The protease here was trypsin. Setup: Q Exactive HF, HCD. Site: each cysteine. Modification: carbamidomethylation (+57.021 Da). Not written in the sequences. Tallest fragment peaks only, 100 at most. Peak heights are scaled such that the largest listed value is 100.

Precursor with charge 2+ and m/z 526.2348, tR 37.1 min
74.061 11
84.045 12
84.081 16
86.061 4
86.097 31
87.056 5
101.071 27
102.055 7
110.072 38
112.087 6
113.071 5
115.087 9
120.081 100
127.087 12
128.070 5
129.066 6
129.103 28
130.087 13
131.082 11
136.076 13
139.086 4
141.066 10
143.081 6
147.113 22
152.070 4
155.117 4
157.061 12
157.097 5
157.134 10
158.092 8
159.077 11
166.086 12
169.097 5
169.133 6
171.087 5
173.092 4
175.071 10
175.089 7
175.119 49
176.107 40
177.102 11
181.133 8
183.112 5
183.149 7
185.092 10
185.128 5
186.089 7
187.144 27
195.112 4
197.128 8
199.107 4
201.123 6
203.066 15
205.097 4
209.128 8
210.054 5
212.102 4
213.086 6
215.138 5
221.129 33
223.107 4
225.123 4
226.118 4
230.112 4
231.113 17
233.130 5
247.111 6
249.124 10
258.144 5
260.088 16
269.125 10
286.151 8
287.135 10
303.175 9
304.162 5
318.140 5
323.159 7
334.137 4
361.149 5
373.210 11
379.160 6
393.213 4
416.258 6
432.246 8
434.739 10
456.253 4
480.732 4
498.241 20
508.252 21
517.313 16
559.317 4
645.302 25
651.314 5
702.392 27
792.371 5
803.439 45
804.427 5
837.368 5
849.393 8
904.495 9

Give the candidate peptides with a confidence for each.
SDGFFGHER
Confidence in the match: 0.99
Not ruled out: nothing close

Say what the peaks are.
175.119: y1+
304.162: y2+
498.241: y4+
645.302: y5+
323.159: y5++
792.371: y6+
849.393: y7+
203.066: b2+
260.088: b3+
158.092: y1-NH3+
286.151: y2-H2O+
287.135: y2-NH3+
175.071: a2+
84.045: imm. E-H2O
102.055: imm. E
110.072: imm. H
112.087: imm. R-NH3
120.081: imm. F

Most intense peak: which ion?
m/z: 120.081 | Ion: imm. F | Description: the immonium ion of phenylalanine